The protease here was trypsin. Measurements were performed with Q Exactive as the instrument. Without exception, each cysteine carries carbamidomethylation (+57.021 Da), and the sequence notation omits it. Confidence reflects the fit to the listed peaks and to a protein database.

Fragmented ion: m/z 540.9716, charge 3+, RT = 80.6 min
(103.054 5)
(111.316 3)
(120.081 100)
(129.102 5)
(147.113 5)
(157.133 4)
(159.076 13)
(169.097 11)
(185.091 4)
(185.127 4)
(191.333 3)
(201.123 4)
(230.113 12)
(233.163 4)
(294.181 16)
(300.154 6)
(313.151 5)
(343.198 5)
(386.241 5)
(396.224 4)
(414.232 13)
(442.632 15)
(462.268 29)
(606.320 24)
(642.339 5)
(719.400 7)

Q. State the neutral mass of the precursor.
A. 1619.893 Da, calculated as (m/z − 1.00728) × 3.

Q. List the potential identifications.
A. TGALAIDIFLGSPAFK, 99%

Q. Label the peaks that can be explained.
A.
120.081: F immonium
129.102: y1-H2O
147.113: y1
157.133: int AL-CO
159.076: b2
169.097: int PA
185.091: int SP
185.127: int AL
230.113: b3
294.181: y2
300.154: int AID
313.151: int GSPA
343.198: b4
386.241: a5
396.224: b5-H2O
414.232: b5
462.268: y4
606.320: y6
642.339: b7
719.400: y7

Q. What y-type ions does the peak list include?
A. y1, y2, y4, y6 and y7.

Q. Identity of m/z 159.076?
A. mz=159.076; ion=b2; description=the first 2 residues (TG), charge 1+

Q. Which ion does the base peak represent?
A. It is F immonium at m/z 120.081: the immonium ion of phenylalanine.